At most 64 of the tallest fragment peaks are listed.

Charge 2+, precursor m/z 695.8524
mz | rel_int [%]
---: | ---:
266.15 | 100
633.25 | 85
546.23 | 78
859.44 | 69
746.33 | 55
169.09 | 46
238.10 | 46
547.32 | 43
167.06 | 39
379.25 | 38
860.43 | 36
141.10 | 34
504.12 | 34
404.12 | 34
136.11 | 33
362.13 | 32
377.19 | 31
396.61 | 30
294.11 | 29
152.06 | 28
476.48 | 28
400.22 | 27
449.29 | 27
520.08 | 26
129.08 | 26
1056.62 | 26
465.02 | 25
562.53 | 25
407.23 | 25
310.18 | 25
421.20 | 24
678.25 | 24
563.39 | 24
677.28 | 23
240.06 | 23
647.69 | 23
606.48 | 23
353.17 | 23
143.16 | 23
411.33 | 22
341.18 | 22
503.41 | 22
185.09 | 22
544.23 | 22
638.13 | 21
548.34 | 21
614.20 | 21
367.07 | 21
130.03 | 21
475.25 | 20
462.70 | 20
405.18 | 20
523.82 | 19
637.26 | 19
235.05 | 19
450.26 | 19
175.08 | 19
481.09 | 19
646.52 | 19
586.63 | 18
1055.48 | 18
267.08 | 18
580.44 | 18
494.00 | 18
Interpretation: APS(+79.97)PVLLSPSSQK
Est. probability: 99%
Modified residues: phosphorylation on S3
Explained intensity: 29%
Bonds covered: 8 of 12
Protein's organism: Mus musculus
Neutral mass: 1389.690 Da
Interpreted peaks: 129.08 y1-H2O; 141.10 a2; 169.09 b2; 238.10 b3-H3PO4; 362.13 y3; 449.29 y4; 546.23 y5; 633.25 y6; 746.33 y7; 859.44 y8; 860.43 y8 isotope; 1055.48 y10

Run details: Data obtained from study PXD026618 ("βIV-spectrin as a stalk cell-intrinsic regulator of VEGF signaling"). The origin of the sample is Mus musculus. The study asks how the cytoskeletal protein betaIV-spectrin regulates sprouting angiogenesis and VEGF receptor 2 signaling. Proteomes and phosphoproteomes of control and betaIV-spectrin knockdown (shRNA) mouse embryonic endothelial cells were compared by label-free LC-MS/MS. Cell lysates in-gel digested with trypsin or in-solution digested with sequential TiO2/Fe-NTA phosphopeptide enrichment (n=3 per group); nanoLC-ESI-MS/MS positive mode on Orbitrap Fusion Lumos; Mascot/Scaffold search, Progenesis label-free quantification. Sample details: material: endothelial cells; extract: phosphopeptide enrichment, Fe-NTA. Measurements were performed with Orbitrap Fusion Lumos as the instrument. Expect fragment mass errors of up to 0.5 m/z.